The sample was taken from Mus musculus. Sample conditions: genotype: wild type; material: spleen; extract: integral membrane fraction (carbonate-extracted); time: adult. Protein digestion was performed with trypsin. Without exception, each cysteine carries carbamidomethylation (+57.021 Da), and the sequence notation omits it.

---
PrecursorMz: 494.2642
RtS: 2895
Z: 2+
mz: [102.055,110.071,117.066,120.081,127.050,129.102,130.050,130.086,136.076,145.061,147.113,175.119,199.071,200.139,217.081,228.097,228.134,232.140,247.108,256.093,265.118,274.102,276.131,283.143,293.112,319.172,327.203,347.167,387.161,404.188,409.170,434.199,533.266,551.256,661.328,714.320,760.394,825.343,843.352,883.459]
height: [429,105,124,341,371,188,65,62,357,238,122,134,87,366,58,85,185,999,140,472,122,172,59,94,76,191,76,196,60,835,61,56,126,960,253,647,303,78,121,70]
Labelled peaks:
175.12  y1
319.17  y3
434.20  y4
533.27  y5
661.33  y6
760.39  y7
228.13  b2
327.20  b3
200.14  a2
Proposed peptides:
* NLVQVDGSR: near certain, 99%
Modifications: none
Formula: C40H70N14O15
Theoretical neutral mass: 986.5145 Da
Error: -0.7 ppm
Intensity explained: 18%
Bonds covered: 6 of 8
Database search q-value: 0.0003
Protein match: T-cell surface glycoprotein CD3 gamma chain (Cd3g, P11942)
Residues: 29-37
Measured neutral mass: 986.514 Da
Residues whose order the peaks leave open: N1-L2, G7-S8